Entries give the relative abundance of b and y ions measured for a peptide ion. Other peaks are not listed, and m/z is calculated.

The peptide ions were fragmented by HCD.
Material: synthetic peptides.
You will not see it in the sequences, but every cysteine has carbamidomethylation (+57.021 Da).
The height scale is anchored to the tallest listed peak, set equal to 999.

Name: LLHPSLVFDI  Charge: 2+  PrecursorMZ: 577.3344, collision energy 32
  132.102|536 <y1>
  247.129|689 <y2>
  364.234|807 <b3>
  394.197|87 <y3>
  548.319|91 <b5>
  661.403|607 <b6>
  760.472|999 <b7>
  907.540|189 <b8>
  1022.567|389 <b9>

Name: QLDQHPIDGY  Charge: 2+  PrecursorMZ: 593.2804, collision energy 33
  182.081|999 <y1>
  239.103|509 <y2>
  242.150|73 <b2>
  311.651|6 <b5(2+)>
  351.166|127 <y6(2+)>
  354.130|147 <y3>
  357.177|98 <b3>
  485.235|33 <b4>
  502.743|33 <b9(2+)>
  564.266|650 <y5>
  622.294|96 <b5>
  701.325|145 <y6>
  719.347|23 <b6>
  829.384|34 <y7>
  832.431|36 <b7>
  944.411|193 <y8>
  947.458|12 <b8>
  1004.480|22 <b9>
  1057.495|56 <y9>

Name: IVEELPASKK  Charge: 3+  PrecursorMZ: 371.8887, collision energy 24
  147.113|56 <y1>
  181.624|4 <y3(2+)>
  213.160|269 <b2>
  217.142|4 <y4(2+)>
  265.668|515 <y5(2+)>
  275.208|34 <y2>
  322.211|67 <y6(2+)>
  342.202|93 <b3>
  362.240|124 <y3>
  386.732|35 <y7(2+)>
  433.277|203 <y4>
  451.253|430 <y8(2+)>
  471.245|273 <b4>
  500.787|568 <y9(2+)>
  530.330|999 <y5>
  584.329|43 <b5>
  643.414|165 <y6>
  772.456|168 <y7>
  901.499|50 <y8>

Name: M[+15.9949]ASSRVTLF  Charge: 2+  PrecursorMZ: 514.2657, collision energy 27
  166.086|999 <y1>
  219.080|524 <b2>
  279.170|387 <y2>
  306.112|59 <b3>
  324.660|31 <b6(2+)>
  375.184|259 <b7(2+)>
  380.218|41 <y3>
  431.726|60 <b8(2+)>
  549.245|42 <b5>
  635.388|26 <y5>
  648.313|117 <b6>
  722.420|154 <y6>
  749.361|362 <b7>
  809.452|433 <y7>
  862.445|176 <b8>
  880.489|77 <y8>

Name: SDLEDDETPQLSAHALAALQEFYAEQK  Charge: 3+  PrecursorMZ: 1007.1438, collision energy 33
  147.113|181 <y1>
  203.066|779 <b2>
  275.171|496 <y2>
  316.150|999 <b3>
  404.214|311 <y3>
  445.193|350 <b4>
  475.251|791 <y4>
  560.220|146 <b5>
  638.314|436 <y5>
  675.247|122 <b6>
  785.383|322 <y6>
  804.289|56 <b7>
  809.915|59 <y14(2+)>
  888.949|40 <y16(2+)>
  897.413|42 <b17(2+)>
  905.337|64 <b8>
  914.425|233 <y7>
  945.491|55 <y17(2+)>
  1042.484|219 <y8>
  1058.047|463 <y19(2+)>
  1108.571|87 <y20(2+)>
  1155.568|208 <y9>
  1173.092|52 <y21(2+)>
  1226.605|223 <y10>
  1230.606|30 <y22(2+)>
  1288.119|66 <y23(2+)>
  1297.642|224 <y11>
  1410.726|139 <y12>
  1481.763|188 <y13>
  1618.822|116 <y14>
  1689.859|48 <y15>
  1776.891|77 <y16>

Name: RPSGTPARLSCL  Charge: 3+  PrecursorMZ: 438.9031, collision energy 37
  132.102|904 <y1>
  250.135|68 <b5(2+)>
  254.161|601 <b2>
  292.133|147 <y2>
  341.193|180 <b3>
  398.215|999 <b4>
  408.723|76 <y7(2+)>
  412.230|690 <b8(2+)>
  468.772|98 <b9(2+)>
  499.262|872 <b5>
  512.288|583 <b10(2+)>
  592.304|281 <b11(2+)>
  648.350|224 <y5>
  667.352|144 <b7>
  719.387|377 <y6>
  816.440|741 <y7>

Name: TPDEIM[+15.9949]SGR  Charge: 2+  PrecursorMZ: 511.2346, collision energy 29
  175.119|10 <y1>
  199.108|97 <b2>
  232.140|16 <y2>
  233.608|1 <y4(2+)>
  290.150|14 <y5(2+)>
  314.135|58 <b3>
  319.172|66 <y3>
  412.184|16 <y7(2+)>
  443.177|83 <b4>
  460.711|999 <y8(2+)>
  466.208|154 <y4>
  556.261|25 <b5>
  579.292|133 <y5>
  703.297|7 <b6>
  708.334|119 <y6>
  790.329|1 <b7>
  823.361|265 <y7>
  920.414|50 <y8>

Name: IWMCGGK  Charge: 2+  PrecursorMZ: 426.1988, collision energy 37
  147.113|229 <y1>
  204.134|225 <y2>
  261.156|696 <y3>
  300.171|69 <b2>
  421.186|999 <y4>
  552.227|799 <y5>
  738.306|253 <y6>

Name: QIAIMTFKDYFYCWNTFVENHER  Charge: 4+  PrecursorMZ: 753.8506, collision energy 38
  175.119|438 <y1>
  242.150|999 <b2>
  304.162|150 <y2>
  313.187|541 <b3>
  392.191|48 <y6(2+)>
  441.220|226 <y3>
  465.725|59 <y7(2+)>
  555.263|481 <y4>
  666.310|145 <y10(2+)>
  684.306|645 <y5>
  783.374|787 <y6>
  930.443|585 <y7>
  934.431|64 <b14(2+)>
  1031.490|552 <y8>
  1048.550|87 <b9>
  1145.533|460 <y9>
  1331.613|280 <y10>
  1491.643|126 <y11>